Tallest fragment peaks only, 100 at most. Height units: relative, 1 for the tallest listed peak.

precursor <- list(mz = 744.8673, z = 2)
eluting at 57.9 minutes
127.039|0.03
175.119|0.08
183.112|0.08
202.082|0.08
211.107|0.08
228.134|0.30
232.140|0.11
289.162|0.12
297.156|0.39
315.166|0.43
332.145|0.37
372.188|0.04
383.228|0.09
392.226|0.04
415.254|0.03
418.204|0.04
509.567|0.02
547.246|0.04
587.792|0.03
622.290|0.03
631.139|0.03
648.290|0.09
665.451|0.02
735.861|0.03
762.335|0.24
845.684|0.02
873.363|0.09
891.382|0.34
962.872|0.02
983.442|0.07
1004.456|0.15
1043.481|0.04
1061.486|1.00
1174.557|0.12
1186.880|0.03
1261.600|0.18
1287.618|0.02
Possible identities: {"LNSIGLENTEENR": "high"}
Mods: none; Monoisotopic mass: 1487.7216 Da; Error: -1.0 ppm; Bond coverage: 11 of 12; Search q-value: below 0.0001; Protein: Fructose-bisphosphate aldolase 1 (aldo-1, P54216); Protein positions: 44-56; Organism: Caenorhabditis elegans; Residues whose order the peaks leave open: L1-N2
Ion assignments: y9 (1061.49); b3 (315.17); b3-H2O (297.16); y7 (891.38); b2 (228.13); y6 (762.34); y11 (1261.60); y8 (1004.46); y2 (289.16); y5 (648.29); y7-H2O (873.36); b2-NH3 (211.11); internal NS (202.08); y1 (175.12); y9-H2O (1043.48); internal NSIG (372.19); y4 (547.25); y3 (418.20); precursor-H2O^2 (735.86); y10^2 (587.79)

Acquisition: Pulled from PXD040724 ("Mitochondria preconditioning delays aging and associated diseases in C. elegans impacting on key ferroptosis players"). The sample originates from Caenorhabditis elegans. Recorded for this sample: material: whole worms; extract: tryptic digest of worm lysate. The digestion used trypsin. Spectrometer: Q Exactive.